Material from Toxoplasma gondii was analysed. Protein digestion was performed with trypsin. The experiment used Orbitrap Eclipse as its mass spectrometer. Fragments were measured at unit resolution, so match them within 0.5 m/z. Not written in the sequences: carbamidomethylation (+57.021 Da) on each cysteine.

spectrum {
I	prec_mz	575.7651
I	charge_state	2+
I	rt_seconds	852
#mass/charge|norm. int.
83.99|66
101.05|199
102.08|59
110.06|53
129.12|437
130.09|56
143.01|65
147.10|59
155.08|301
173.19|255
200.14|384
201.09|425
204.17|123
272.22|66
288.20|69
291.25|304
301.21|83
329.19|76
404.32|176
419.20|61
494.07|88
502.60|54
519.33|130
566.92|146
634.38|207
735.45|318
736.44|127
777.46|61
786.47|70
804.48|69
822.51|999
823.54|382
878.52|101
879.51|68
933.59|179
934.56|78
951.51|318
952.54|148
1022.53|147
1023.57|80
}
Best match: GAAESTDDLSGK - very high, 99%
PTMs: none | Monoisotopic mass: 1149.5150 Da | Precursor mass error: +0.6 ppm | Matched intensity: 69% | Cleavages seen: 10 of 11 | From protein: Inner membrane complex protein 22 (TGME49_316340, A0A125YHU0) | Measured neutral mass: 1149.516 Da | Residues whose order the peaks leave open: G1-A2
Assigned peaks:
y1 147.10
y2 204.17
y3 291.25
y4 404.32
y5 519.33
y6 634.38
y7 735.45
y8 822.51
y9 951.51
y10 1022.53
b2 129.12
b3 200.14
b4 329.19
y8-H2O 804.48
a2 101.05
a4 301.21
precursor-H2O^2 566.92
y7 iso1 736.44
y8 iso1 823.54
y9 iso1 952.54
y10 iso1 1023.57